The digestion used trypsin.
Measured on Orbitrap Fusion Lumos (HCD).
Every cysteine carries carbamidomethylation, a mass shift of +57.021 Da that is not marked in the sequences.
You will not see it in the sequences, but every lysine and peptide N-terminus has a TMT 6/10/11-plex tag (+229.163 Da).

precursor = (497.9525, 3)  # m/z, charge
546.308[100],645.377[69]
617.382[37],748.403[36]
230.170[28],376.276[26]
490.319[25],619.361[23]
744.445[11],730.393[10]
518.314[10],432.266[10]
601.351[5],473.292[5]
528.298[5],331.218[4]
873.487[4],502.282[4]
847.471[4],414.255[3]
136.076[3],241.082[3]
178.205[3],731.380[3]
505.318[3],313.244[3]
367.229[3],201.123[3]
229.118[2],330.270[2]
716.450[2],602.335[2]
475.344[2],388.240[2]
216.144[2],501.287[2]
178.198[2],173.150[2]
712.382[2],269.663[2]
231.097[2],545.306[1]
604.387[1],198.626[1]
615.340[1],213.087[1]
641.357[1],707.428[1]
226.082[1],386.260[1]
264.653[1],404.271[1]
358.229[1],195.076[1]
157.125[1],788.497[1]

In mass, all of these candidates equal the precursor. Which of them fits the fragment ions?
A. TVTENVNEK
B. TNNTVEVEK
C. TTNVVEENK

C
b and y ion matches: 5 for A, 4 for B and 11 for C.

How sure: 99%
Annotation:
VE-CO internal: 201.123
VE internal: 229.118
whole tag: 230.170
b1: 331.218
y1: 376.276
a2: 404.271
b2-H2O: 414.255
b2: 432.266
y2-NH3: 473.292
y2: 490.319
a3: 518.314
b3-H2O: 528.298
b3: 546.308
y3-H2O: 601.351
y3-NH3: 602.335
a4: 617.382
y3: 619.361
b4: 645.377
a5: 716.450
y4-H2O: 730.393
y4-NH3: 731.380
b5: 744.445
y4: 748.403
y5: 847.471
b6: 873.487